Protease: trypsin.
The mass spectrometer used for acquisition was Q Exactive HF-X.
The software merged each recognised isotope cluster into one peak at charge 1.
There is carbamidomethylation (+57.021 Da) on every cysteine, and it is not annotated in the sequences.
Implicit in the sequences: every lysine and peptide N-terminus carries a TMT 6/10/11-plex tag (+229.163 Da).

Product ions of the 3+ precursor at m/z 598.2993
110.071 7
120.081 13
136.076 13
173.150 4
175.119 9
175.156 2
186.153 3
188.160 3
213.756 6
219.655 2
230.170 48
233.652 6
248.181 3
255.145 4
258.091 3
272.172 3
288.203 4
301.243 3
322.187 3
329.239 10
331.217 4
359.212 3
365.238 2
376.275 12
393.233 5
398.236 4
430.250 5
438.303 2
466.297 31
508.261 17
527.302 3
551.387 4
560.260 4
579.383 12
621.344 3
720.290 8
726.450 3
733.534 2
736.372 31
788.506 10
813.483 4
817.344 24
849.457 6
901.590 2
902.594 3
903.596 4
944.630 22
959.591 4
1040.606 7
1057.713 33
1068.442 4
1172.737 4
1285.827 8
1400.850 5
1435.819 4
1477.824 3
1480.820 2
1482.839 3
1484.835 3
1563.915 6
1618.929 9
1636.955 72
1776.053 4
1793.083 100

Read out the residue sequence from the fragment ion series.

The precursor sits at m/z 598.2993 with charge 3+, so the neutral mass is 1791.876 Da.

The y series is read from the C-terminus and starts from water plus a proton (19.018):
y1 175.119: +156.101 = R
y2 272.172: +97.053 = P
y4 560.260: +288.088 = a gap that fits C(+57.02) + Q (order open)
y5 720.290: +160.030 = C(+57.02)
y6 817.344: +97.054 = P
Delta (MH+ - last y): 975.54 = a gap (residues unknown)

b fragments, read from the N-terminus, starting with one proton (1.007):
b1 329.239: +328.232 = V with the terminal +229.16
b2 466.297: +137.058 = H
b3 579.383: +113.086 = L/I
b4 726.450: +147.067 = F
b5 813.483: +87.033 = S

Across the two ladders, b 813.483 to the complement of y 817.344: 163.06 = Y

What the steps support is VHLFSYPC<gap 288.088>PR; they leave the rest open. L is written for L/I.

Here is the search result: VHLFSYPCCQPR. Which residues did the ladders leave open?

288.088 = C[Carbamidomethyl]Q (calculated 288.089)
Peptide mass: 1791.875 Da (calculated).

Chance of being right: 99%
Peak assignments: tag ion at 230.17 | b2+ at 466.30 | y6+ at 817.34 | imm F at 120.08 | imm Y at 136.08 | b3+ at 579.38 | b1+ at 329.24 | y1+ at 175.12 | y5+ at 720.29 | imm H at 110.07 | b2++ at 233.65 | b5-H2O++ at 398.24 | b5+ at 813.48 | y2-NH3+ at 255.15 | a3+ at 551.39 | y4+ at 560.26 | a1+ at 301.24 | y2+ at 272.17 | b4+ at 726.45 | a2+ at 438.30